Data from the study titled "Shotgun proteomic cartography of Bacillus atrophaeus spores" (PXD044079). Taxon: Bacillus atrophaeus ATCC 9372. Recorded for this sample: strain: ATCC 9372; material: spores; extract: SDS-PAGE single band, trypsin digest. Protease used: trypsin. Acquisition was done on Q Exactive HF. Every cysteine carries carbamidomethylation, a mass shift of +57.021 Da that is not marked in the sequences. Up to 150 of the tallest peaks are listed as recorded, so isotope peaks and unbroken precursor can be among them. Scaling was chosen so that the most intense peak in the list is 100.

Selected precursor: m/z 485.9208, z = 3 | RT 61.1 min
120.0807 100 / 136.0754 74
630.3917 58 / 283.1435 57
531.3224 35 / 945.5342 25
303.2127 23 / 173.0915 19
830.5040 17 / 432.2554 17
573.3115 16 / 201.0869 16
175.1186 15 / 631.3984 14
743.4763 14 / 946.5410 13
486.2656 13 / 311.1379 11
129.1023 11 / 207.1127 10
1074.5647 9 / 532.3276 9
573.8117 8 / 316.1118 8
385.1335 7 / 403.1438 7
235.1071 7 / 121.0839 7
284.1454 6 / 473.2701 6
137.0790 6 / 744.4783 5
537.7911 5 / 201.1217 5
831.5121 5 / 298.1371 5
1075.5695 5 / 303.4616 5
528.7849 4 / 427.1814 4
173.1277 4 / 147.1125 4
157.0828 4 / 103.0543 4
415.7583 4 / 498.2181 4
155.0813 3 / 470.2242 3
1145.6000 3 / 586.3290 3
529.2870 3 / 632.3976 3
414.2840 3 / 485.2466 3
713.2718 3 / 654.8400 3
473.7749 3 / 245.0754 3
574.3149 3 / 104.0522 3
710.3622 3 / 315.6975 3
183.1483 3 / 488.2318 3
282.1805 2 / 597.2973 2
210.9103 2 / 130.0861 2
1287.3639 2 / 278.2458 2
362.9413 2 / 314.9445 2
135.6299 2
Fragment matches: 175.1186 -> y1, 303.2127 -> y2, 432.2554 -> y3, 531.3224 -> y4, 630.3917 -> y5, 315.6975 -> y5^2+, 743.4763 -> y6, 830.5040 -> y7, 415.7583 -> y7^2+, 945.5342 -> y8, 473.2701 -> y8^2+, 1074.5647 -> y9, 537.7911 -> y9^2+, 1145.6000 -> y10, 573.3115 -> y10^2+, 654.8400 -> y11^2+, 311.1379 -> b2, 713.2718 -> b6, 528.7849 -> y9-18^2+, 283.1435 -> a2, 173.0915 -> internal AE-28, 173.1277 -> internal SI-28, 201.0869 -> internal AE, 201.1217 -> internal SI, 207.1127 -> internal YA-28, 235.1071 -> internal YA, 245.0754 -> internal ED, 316.1118 -> internal AED, 403.1438 -> internal AEDS, 120.0807 -> immonium F, 136.0754 -> immonium Y, 121.0839 -> immonium F 13C, 137.0790 -> immonium Y 13C, 284.1454 -> a2 13C, 473.7749 -> y8^2+ 13C, 529.2870 -> y9-18^2+ 13C, 532.3276 -> y4 13C, 573.8117 -> y10^2+ 13C, 574.3149 -> y10^2+ 13C2, 631.3984 -> y5 13C, 632.3976 -> y5 13C2, 744.4783 -> y6 13C, 831.5121 -> y7 13C, 946.5410 -> y8 13C, 1075.5695 -> y9 13C
Suggested sequence: FYAEDSIVVEKR
Estimated probability: 99%
Mods: none; Chemical formula: C66H102N16O21; Error: +0.0 ppm; Explained intensity: 86%; Source protein: YuaB (BATR1942_13355, A0ABM5M073); Location: 157-168; Organism: Bacillus atrophaeus; Precursor neutral mass: 1454.741 Da; Order not fixed by the main ion series: none